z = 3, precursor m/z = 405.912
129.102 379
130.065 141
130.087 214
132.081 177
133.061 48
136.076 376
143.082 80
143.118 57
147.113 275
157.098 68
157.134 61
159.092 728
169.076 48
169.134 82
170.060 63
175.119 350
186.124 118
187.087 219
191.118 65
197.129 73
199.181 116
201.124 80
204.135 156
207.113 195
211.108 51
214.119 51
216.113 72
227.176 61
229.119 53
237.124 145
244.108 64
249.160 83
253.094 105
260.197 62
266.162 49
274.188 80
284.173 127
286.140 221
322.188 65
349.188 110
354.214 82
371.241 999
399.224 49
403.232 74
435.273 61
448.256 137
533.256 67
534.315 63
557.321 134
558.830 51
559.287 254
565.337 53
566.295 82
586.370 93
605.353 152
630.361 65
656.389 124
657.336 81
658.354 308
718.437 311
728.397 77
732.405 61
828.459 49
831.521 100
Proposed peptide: VGDLILAHLHK, probability 99%
Modified residues: none
Chemical formula: C56H94N16O14
Theoretical neutral mass: 1214.7135 Da
Matched intensity: 20%
Cleavages seen: 8 of 10
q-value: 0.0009
Protein match: mRNA export factor GLE1 (GLE1, Q53GS7)
Residues: 516-526
Residues the ladder does not order: D3-L4, H8-L9
Annotation: y(1) = 147.11; y(2) = 284.17; y(4) = 534.32; y(5) = 605.35; y(6) = 718.44; y(7) = 831.52; y(10) 2+ = 558.83; b(2) = 157.10; y(1)-NH3 = 130.09; y(2)-H2O = 266.16; a(2) = 129.10

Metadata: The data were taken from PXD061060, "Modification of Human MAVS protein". The sample material stems from Homo sapiens. The study maps succination sites on the human MAVS protein. MAVS was expressed in HEK293 cells, immunoprecipitated, gel-purified and digested with trypsin for LC-MS/MS identification of modified residues. Experimental condition: strain: HEK293; material: immunoprecipitated MAVS protein gel band; genotype: MAVS overexpression (plasmid transfection); time: 24 h after transfection; extract: MAVS immunoprecipitation, in-gel trypsin digest. Proteins were digested with trypsin. The spectra come from Orbitrap Exploris 480, and fragmentation was by HCD.